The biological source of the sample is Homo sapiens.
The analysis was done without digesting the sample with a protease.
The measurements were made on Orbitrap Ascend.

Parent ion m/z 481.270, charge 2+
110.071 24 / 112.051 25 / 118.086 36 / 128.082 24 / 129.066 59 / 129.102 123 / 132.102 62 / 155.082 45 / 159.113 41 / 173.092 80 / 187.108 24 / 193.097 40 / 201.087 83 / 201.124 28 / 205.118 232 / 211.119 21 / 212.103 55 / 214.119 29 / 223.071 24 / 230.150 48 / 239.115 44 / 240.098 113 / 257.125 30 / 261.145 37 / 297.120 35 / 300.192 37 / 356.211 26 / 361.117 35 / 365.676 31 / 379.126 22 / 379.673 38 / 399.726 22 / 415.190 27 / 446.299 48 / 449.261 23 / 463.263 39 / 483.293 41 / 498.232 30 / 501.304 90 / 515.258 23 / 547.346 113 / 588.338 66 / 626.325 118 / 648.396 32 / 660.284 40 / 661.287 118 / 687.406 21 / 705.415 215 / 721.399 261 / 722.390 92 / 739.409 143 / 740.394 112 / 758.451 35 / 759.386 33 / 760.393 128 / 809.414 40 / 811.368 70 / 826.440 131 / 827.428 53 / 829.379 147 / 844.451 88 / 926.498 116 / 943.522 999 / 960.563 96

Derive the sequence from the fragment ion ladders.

With a charge of 2+, the precursor at m/z 481.270 amounts to 960.525 Da as a neutral molecule.

y ladder as read from the C-terminus, with water plus a proton (19.018) as the base:
y1 118.086: +99.068 = V
y2 205.118: +87.032 = S
y4 446.299: +241.181 = a gap that may be K + L/I (this step gives no order)
y5 547.346: +101.047 = T
y6 648.396: +101.050 = T
y7 705.415: +57.019 = G
From: last y ion; to: whole peptide (MH+); difference: 256.12 = a mass that would fit Q + Q

b ions, from the N-terminus, starting at a proton (1.007):
b2 257.125: +256.118 = a mass that would fit Q + Q
b4 415.190: +158.065 = a gap that may be A + S, or G + T (this step gives no order)
b ion 844.451: +429.261 = a gap, not read here
From the last b ion up to MH+ less water: 99.07 = V

That gives (256.118 Da)GTT(241.181 Da)SV; these steps do not settle the rest.

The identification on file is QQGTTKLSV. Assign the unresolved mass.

- QQ: calculated 256.117, observed 256.118
- KL: calculated 241.179, observed 241.181
Its calculated mass is 960.524 Da, and the precursor gives 960.525.

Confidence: confident, 99%
Peak labels:
118.086,y1
187.108,y2-18
205.118,y2
239.115,b2-18
240.098,b2-17
257.125,b2
297.120,b3-17
300.192,y3-18
415.190,b4
446.299,y4
498.232,b5-18
547.346,y5
626.325,b6-18
648.396,y6
687.406,y7-18
705.415,y7
739.409,b7-18
740.394,b7-17
826.440,b8-18
827.428,b8-17
844.451,b8